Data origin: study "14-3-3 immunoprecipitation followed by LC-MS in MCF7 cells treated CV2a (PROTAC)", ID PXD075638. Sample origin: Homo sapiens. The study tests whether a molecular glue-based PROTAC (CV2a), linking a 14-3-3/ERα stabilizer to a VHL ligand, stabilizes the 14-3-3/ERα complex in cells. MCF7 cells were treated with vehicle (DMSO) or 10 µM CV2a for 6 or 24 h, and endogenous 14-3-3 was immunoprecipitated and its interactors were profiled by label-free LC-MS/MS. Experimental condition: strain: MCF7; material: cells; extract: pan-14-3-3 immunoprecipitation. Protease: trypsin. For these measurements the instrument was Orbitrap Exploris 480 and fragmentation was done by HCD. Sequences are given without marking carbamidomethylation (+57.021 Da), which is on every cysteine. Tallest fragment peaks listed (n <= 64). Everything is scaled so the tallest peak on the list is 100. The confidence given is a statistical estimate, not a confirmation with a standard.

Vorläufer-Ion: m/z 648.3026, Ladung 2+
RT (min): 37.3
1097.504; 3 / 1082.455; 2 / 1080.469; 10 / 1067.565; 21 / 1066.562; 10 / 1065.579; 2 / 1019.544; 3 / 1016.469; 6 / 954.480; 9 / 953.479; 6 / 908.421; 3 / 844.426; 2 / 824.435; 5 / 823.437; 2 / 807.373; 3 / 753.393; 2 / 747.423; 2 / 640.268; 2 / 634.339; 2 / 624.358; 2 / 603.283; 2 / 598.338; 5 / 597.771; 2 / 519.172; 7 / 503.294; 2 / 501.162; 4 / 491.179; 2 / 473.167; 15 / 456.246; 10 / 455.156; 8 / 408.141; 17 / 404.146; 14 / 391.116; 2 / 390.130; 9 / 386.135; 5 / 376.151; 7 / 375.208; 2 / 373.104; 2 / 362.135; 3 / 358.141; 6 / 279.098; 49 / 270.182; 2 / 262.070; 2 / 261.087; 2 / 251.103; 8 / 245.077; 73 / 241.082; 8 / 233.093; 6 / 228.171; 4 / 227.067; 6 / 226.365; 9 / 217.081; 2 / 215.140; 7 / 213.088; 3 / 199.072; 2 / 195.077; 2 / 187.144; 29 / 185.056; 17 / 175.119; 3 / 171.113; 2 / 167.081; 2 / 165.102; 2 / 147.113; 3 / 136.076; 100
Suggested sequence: TPSEEDFETIK
Confidence in the match: low
Close rivals: TLGDTGFM(+15.99)PPDK at M+1 - very low
Another sequence also explains some of the peaks.
Fragment annotation under the best match: y1 at 147.113 | a2 at 171.113 | y10(2+) at 597.771 | y9-NH3 at 1080.469 | y9 at 1097.504